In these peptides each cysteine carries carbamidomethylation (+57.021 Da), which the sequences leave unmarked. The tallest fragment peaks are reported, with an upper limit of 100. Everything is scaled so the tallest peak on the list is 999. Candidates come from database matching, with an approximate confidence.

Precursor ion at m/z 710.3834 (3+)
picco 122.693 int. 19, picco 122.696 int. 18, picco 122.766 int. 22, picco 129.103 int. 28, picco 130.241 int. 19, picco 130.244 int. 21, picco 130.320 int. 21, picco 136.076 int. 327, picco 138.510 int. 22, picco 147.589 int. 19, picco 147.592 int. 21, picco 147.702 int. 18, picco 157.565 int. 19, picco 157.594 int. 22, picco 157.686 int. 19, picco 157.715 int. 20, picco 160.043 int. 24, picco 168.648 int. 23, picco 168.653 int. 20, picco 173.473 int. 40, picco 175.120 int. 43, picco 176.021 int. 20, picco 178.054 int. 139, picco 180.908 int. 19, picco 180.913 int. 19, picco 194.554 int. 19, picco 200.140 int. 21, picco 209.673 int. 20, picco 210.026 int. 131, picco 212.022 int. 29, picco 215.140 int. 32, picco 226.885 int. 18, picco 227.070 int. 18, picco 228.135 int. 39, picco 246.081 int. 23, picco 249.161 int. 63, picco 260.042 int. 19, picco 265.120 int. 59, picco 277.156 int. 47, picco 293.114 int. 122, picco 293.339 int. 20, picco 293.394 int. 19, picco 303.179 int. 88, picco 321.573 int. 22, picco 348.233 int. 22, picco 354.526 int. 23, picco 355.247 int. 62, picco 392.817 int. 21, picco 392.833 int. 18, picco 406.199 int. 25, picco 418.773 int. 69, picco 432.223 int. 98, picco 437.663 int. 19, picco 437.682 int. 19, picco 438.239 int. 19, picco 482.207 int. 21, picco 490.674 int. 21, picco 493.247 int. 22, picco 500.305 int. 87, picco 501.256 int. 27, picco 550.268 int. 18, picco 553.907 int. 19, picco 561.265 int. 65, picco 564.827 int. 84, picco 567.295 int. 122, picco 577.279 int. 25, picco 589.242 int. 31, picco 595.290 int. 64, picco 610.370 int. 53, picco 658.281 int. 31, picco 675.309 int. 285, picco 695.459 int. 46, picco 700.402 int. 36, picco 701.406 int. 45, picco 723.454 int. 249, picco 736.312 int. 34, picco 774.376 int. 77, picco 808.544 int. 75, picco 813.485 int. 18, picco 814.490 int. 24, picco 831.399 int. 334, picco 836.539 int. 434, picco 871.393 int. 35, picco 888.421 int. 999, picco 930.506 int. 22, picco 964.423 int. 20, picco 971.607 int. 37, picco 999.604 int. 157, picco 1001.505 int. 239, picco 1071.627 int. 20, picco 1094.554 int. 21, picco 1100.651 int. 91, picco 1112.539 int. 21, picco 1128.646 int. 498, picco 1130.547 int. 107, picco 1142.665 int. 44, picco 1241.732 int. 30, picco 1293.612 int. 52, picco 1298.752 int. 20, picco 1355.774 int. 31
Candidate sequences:
1. VVRPGTILYEIGGVNEEGAR - 0.99
Mods: none
Chemical formula: C93H153N27O30
Explained intensity: 75%
Protein match: Large ribosomal subunit protein uL16 (rplP, A0A2C9CHS5)
Protein positions: 97-116
Taxon: Kuenenia stuttgartiensis
Order not shown by the fragments: V1-R3, P4-T6, G18-A19
Annotation: [(136.076, "imm(Y)"), (175.120, "y1+"), (215.140, "internal-TI"), (228.135, "internal-IGG"), (249.161, "internal-LY-CO"), (265.120, "internal-YE-CO"), (277.156, "internal-LY"), (293.114, "internal-YE"), (303.179, "y3+"), (355.247, "b3+"), (406.199, "internal-LYE"), (418.773, "b8++"), (432.223, "y4+"), (500.305, "b9++"), (501.256, "y10++"), (561.265, "y5+"), (564.827, "b10++"), (610.370, "b6+"), (658.281, "y6-NH3+"), (675.309, "y6+"), (695.459, "a7+"), (723.454, "b7+"), (774.376, "y7+"), (808.544, "a8+"), (831.399, "y8+"), (836.539, "b8+"), (871.393, "y9-NH3+"), (888.421, "y9+"), (971.607, "a9+"), (999.604, "b9+"), (1001.505, "y10+"), (1100.651, "a10+"), (1112.539, "y11-H2O+"), (1128.646, "b10+"), (1130.547, "y11+"), (1241.732, "b11+"), (1293.612, "y12+"), (1298.752, "b12+"), (1355.774, "b13+")]

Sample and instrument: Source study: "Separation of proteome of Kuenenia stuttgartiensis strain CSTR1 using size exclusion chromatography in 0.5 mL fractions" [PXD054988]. The biological material was derived from Candidatus Kuenenia stuttgartensis. Experimental condition: run type: fraction series; strain: CSTR1; material: cell extract; extract: size exclusion fraction F4 (0.5 mL); fraction: F4. Protease: trypsin. Run on Orbitrap Fusion, fragmented with HCD.